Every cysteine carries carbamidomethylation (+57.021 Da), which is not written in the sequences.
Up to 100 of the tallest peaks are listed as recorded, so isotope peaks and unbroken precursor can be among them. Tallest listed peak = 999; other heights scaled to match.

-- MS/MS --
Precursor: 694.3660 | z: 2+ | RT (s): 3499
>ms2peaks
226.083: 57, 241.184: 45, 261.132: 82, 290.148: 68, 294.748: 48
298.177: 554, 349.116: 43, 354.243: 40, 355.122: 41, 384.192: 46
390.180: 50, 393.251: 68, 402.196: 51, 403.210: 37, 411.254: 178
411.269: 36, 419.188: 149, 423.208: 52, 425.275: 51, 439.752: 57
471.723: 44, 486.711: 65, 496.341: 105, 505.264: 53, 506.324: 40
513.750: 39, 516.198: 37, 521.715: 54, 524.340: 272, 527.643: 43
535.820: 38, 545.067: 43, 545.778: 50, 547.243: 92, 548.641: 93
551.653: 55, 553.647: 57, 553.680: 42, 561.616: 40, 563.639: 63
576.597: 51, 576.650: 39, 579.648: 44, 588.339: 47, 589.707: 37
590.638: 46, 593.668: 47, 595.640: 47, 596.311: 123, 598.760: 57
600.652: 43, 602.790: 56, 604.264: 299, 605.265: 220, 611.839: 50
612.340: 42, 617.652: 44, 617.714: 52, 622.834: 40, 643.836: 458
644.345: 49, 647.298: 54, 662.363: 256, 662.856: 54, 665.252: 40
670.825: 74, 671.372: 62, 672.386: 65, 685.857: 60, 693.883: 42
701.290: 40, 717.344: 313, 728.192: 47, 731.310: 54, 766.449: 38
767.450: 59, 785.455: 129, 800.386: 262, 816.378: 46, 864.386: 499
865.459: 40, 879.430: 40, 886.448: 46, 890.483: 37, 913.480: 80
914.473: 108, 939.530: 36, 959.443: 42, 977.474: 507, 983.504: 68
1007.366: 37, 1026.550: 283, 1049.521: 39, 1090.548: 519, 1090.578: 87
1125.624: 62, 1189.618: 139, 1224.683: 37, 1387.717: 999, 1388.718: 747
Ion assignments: y2 +DR 290.148, y3 +E 419.188, y4 +Q 547.243, y5 +G 604.264, y6 +L 717.344, y7 +M[+15.9949] 864.386, y8 +L 977.474, y9 +L 1090.548, y9++ 545.778, y10 +V 1189.618, y11++ +P 643.836, b3 +TPV 298.177, b4 +L 411.254, b5 +L 524.340, b6 +M[+15.9949] 671.372, y7-CH4SO 800.386, y8-H2O 959.443, y9-CH4SO 1026.550, y10-CH4SO 1125.624, y11-CH4SO++ 611.839, b4-H2O 393.251, b5-H2O 506.324, b7-H2O 766.449, precursor-CH4SO++ 662.363, precursor-NH3++ 685.857, precursor 1387.717, y5 13C 605.265, y11-CH4SO++ 13C 612.340, precursor 13C 1388.718
Call: TPVLLM[+15.9949]LGQEDR
Match confidence: 0.99
PTMs: oxidation on M6 | Molecular formula: C59H102N16O20S | Calculated monoisotopic mass: 1386.7177 Da | Intensity explained: 66% | Bonds covered: 10 of 11 | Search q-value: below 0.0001 | From protein: Acylamino-acid-releasing enzyme (APEH, P80227) | Protein's organism: Bos taurus | Neutral mass: 1386.717 Da

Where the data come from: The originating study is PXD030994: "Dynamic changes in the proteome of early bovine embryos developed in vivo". The sample under study is from Bos taurus. The digest was prepared with trypsin. The instrument was timsTOF Pro.